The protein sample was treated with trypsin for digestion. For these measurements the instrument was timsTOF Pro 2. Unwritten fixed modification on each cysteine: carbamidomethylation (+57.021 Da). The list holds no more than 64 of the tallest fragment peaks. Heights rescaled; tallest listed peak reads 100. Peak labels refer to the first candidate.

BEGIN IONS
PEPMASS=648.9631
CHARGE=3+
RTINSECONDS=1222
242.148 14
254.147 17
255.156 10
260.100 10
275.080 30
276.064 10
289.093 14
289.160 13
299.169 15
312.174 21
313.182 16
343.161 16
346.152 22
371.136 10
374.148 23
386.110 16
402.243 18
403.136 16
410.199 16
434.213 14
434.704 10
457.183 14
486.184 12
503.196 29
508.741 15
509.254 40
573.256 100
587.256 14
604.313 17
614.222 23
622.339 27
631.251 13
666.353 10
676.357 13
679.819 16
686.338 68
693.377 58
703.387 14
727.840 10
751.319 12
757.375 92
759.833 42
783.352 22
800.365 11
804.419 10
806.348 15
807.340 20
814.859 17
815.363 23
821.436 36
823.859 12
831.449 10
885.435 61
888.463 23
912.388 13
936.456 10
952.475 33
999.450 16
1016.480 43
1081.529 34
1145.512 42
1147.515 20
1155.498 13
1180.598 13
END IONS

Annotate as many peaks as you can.
312.174 [y2 +HR] | 573.256 [y4 +NM(+15.99)] | 686.338 [y5 +I] | 757.375 [y6 +A] | 885.435 [y7 +Q] | 1016.480 [y8 +M] | 508.741 [y8^2] | 1145.512 [y9 +E] | 679.819 [y11^2 +NV] | 759.833 [y12^2 +C] | 823.859 [y13^2 +Q] | 299.169 [b3 +ANL] | 587.256 [b5 +QC] | 800.365 [b7 +NV] | 509.254 [y4-CH4SO] | 622.339 [y5-CH4SO] | 693.377 [y6-CH4SO] | 821.436 [y7-CH4SO] | 434.704 [y7-NH3^2] | 952.475 [y8-CH4SO] | 999.450 [y8-NH3] | 751.319 [y12-NH3^2] | 814.859 [y13-H2O^2] | 410.199 [b4-NH3] | 783.352 [b7-NH3] | 912.388 [b8-NH3] | 242.148 [int. LQ] | 275.080 [int. CN] | 289.093 [int. QC] | 343.161 [int. NVE] | 374.148 [int. CNV] | 403.136 [int. QCN] | 815.363 [y13-H2O^2+i]

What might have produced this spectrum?
- ANLQCNVEMQAINM(+15.99)HR: 99%

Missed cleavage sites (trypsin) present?
Zero missed sites.

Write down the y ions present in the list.
y2, y4, y5, y6, y7, y8, y9, y11, y12 and y13.